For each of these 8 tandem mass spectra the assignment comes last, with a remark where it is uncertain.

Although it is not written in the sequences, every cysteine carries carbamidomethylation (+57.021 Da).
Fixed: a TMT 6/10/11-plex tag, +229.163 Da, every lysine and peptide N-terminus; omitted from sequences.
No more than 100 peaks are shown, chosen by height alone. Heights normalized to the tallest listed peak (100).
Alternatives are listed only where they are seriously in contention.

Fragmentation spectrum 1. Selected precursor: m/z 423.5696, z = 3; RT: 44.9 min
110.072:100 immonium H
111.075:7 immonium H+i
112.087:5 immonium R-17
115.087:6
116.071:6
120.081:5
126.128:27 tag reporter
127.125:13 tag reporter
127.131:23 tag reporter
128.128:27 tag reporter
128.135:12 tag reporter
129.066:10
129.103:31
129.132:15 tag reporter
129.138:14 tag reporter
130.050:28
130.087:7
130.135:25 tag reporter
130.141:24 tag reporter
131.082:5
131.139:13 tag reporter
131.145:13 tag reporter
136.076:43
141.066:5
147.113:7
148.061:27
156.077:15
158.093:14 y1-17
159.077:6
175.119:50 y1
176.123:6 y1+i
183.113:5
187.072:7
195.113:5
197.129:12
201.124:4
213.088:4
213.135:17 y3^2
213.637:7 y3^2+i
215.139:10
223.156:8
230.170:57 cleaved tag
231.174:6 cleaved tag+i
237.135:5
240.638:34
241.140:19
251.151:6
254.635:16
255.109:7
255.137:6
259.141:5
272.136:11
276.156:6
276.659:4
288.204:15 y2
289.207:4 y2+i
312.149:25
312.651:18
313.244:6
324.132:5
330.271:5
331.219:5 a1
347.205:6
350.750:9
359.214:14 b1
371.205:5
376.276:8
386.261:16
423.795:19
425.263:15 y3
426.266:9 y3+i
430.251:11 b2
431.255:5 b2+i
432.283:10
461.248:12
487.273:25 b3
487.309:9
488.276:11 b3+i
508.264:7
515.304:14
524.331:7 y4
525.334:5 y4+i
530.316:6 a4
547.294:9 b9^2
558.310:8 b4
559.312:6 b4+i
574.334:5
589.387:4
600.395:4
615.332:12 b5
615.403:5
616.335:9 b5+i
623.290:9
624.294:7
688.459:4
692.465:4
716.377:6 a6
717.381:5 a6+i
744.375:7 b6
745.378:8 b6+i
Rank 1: EAGAGEVHIR isolated at M+1
Assignment confidence: 99%
Other candidates: none found

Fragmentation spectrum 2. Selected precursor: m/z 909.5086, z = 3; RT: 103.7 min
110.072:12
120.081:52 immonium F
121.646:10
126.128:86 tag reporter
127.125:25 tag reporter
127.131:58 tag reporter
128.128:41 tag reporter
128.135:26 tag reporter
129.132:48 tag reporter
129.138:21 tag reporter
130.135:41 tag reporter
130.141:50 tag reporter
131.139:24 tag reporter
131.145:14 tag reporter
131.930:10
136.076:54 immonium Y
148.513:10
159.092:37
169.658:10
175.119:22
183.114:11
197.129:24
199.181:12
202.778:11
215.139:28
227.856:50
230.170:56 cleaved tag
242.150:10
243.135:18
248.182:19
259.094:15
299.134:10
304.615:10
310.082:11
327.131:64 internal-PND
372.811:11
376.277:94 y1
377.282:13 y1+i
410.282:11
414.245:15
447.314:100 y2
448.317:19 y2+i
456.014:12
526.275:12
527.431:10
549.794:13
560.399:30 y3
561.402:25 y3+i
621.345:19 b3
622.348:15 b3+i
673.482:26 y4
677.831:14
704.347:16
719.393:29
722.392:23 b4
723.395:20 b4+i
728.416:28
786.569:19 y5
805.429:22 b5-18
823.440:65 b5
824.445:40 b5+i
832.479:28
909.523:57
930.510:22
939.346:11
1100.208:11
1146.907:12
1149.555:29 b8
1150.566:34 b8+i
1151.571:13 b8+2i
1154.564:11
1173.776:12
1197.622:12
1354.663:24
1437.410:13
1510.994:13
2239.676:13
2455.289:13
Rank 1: YVETTPNDFGLTIEEILLAK isolated at M+2
Assignment confidence: 80%
Other candidates: YVETTPN[+0.9840]DFGLTIEEILLAK isolated at M+1 (confidence 5%)
Deamidation and a 13C precursor both add about 1 Da.

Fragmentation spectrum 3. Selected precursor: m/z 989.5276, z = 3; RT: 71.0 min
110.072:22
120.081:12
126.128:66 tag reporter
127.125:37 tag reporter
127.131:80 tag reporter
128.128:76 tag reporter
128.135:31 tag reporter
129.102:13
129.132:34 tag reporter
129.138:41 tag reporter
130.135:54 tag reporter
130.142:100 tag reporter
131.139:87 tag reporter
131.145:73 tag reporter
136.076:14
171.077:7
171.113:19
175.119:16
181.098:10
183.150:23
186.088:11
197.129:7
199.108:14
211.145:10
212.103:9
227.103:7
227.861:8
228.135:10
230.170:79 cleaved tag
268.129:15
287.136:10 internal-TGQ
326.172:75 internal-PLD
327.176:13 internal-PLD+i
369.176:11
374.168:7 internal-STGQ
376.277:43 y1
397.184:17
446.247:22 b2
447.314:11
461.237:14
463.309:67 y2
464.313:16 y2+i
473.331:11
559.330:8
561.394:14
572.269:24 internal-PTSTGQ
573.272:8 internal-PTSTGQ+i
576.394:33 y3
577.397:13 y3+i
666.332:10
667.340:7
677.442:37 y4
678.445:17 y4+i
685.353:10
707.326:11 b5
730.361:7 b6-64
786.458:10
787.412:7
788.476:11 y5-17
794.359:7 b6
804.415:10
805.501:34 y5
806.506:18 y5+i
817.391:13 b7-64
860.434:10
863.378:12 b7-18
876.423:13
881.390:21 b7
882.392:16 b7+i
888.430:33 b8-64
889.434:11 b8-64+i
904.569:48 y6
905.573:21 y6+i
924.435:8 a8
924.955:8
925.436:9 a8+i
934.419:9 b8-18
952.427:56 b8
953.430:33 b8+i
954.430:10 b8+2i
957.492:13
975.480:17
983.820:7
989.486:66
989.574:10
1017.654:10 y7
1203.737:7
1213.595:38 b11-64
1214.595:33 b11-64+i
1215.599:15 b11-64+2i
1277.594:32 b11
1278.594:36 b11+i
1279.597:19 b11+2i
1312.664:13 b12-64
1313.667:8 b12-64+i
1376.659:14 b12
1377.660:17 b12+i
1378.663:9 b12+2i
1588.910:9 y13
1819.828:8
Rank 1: TDM[+15.9949]GGSSAPLDVPTSTGQIVQTISK isolated at M+2
Assignment confidence: 99%
Other candidates: none found

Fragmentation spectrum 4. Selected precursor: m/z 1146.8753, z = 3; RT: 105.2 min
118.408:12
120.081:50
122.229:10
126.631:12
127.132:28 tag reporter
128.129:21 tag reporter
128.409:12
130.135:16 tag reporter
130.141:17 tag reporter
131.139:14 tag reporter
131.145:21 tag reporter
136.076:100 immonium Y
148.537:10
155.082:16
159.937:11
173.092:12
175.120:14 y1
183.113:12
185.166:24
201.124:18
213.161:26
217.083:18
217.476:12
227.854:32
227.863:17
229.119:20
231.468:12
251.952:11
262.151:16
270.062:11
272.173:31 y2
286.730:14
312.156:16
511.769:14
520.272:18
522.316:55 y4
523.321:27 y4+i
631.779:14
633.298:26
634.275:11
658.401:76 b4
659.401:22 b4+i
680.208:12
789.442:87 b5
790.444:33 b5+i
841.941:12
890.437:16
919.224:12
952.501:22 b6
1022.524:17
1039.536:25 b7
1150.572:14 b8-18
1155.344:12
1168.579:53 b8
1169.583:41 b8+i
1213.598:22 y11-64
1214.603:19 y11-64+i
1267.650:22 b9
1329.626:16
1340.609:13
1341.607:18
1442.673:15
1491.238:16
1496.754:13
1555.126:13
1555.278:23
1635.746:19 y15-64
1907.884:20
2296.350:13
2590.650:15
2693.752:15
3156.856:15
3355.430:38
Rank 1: SLIDMYSEVLDELSGYDTGYTM[+15.9949]ADHLPR isolated at M+2
Assignment confidence: 90%
Other candidates: none found

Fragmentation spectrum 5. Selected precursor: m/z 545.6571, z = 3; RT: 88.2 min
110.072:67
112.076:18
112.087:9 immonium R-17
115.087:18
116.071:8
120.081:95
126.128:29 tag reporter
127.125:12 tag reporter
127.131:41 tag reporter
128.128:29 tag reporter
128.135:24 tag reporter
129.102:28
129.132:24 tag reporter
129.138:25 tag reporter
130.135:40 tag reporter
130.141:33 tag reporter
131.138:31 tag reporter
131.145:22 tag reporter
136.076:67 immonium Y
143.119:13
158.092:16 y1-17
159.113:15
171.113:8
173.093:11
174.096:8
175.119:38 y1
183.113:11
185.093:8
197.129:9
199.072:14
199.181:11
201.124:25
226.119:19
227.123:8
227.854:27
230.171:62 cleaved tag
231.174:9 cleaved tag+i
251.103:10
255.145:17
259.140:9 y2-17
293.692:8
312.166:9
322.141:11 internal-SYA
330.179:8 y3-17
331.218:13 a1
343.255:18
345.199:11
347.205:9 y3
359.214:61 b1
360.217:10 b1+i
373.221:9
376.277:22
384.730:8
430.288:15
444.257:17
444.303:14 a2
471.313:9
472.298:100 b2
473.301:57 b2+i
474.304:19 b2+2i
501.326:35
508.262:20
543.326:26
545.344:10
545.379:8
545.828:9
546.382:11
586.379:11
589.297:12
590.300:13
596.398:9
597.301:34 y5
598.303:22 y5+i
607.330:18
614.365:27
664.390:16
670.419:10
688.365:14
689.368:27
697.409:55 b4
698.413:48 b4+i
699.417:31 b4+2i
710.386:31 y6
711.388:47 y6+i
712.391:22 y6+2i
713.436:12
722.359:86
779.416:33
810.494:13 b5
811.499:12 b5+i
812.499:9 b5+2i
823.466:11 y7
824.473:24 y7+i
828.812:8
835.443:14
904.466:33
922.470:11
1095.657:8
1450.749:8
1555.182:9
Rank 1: EIPQLILSYATR isolated at M+2
Assignment confidence: 99%
Other candidates: none found

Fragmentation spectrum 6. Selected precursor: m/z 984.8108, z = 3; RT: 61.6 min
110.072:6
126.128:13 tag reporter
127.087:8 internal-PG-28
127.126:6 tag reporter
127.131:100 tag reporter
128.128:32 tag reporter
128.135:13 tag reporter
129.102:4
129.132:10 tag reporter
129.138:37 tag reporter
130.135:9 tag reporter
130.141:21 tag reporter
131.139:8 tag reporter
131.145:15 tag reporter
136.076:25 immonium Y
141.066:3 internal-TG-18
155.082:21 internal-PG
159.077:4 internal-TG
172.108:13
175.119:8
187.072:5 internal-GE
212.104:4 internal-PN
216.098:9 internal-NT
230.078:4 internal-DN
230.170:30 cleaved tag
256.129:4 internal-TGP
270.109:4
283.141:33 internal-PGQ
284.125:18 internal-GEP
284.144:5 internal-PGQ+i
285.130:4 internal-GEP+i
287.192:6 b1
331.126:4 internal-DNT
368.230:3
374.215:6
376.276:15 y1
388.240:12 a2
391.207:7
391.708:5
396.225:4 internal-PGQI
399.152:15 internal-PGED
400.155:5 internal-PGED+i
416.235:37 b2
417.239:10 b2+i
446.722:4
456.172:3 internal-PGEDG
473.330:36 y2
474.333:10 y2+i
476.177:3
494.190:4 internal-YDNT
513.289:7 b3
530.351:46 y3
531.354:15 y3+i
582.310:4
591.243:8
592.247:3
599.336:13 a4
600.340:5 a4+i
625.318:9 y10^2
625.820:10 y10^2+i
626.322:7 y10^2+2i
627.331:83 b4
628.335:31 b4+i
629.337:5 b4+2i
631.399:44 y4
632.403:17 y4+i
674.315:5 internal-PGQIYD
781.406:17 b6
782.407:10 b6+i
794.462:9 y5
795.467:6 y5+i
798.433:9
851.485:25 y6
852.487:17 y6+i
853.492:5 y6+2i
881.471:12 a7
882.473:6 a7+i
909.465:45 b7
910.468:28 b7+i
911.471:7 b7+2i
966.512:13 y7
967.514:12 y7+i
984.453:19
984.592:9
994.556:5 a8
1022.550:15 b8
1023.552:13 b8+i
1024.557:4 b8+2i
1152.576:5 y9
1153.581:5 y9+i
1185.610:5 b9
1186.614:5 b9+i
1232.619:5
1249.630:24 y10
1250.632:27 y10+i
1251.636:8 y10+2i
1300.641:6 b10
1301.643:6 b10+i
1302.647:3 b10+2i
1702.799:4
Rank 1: GEPNPGQIYDNTGEPGEDGYTGPK isolated at M+2
Assignment confidence: 99%
Other candidates: none found

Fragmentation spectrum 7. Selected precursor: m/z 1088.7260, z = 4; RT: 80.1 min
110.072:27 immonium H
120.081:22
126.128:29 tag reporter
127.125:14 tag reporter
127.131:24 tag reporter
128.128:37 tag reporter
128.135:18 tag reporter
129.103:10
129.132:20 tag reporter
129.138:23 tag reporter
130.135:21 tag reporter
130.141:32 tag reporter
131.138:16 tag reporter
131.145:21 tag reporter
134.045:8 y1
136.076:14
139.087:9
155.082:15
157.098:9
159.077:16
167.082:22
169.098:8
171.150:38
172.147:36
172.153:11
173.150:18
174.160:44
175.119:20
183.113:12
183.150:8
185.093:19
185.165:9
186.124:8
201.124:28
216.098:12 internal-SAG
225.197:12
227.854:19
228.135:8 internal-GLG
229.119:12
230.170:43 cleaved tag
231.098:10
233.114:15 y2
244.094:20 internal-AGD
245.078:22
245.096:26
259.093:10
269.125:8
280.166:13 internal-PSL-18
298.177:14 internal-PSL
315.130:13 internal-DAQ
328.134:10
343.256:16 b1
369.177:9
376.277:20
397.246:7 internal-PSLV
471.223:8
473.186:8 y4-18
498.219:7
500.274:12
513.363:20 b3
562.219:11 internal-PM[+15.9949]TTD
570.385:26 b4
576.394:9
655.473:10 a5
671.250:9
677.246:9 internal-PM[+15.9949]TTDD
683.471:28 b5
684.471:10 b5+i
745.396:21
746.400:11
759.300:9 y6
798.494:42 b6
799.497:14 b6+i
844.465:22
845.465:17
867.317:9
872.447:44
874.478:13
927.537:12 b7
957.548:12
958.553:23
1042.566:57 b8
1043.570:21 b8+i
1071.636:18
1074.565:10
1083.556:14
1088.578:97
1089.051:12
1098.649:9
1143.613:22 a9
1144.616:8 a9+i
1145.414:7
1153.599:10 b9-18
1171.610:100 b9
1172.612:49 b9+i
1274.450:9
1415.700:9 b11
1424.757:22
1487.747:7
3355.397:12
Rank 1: LGLGIDEDEPM[+15.9949]TTDDAQSAGDAPSLVEDTEDASHMEEVD isolated at M+2
Assignment confidence: 80%
Other candidates: LGLGIDEDEP[+15.9949]MTTDDAQSAGDAPSLVEDTEDASHMEEVD isolated at M+2 (confidence 10%)
The site of the modification is ambiguous.

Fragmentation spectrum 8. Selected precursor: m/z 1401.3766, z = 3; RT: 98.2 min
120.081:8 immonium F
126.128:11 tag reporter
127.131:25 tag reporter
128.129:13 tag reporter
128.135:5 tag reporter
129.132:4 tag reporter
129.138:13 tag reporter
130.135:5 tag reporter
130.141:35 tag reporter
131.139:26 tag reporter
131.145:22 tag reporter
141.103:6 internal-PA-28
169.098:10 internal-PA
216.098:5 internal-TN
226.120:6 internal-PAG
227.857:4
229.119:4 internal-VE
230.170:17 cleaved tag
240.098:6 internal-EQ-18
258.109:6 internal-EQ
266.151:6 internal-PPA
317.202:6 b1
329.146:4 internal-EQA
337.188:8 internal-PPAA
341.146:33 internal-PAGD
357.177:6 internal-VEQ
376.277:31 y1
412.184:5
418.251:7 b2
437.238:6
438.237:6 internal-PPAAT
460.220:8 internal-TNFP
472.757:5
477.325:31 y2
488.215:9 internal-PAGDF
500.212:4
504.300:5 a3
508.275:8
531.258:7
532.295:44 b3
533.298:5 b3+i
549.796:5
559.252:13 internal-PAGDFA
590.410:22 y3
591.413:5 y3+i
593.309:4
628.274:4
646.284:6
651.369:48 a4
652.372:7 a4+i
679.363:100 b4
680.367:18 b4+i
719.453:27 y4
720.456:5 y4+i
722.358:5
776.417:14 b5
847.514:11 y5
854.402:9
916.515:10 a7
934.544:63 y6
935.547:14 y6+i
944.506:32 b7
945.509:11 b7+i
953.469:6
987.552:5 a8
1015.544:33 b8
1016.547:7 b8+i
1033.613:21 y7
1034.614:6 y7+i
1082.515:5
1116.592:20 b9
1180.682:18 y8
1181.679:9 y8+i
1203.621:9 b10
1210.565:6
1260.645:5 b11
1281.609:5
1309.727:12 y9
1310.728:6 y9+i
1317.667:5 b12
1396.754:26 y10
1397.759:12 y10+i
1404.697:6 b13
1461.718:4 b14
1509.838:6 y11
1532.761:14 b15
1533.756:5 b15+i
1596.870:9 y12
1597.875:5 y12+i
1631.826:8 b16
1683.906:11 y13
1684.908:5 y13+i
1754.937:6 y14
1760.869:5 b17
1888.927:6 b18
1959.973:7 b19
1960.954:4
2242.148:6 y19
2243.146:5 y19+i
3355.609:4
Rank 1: STNFPPAATSGGSGAVEQAPAGDFASSLSEFVSQELTK isolated at M+1
Assignment confidence: 99%
Other candidates: none found

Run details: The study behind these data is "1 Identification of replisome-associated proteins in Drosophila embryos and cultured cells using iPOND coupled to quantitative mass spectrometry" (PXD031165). Organism(s): Drosophila melanogaster. Protein digestion was performed with trypsin. Fragment ions were generated by HCD.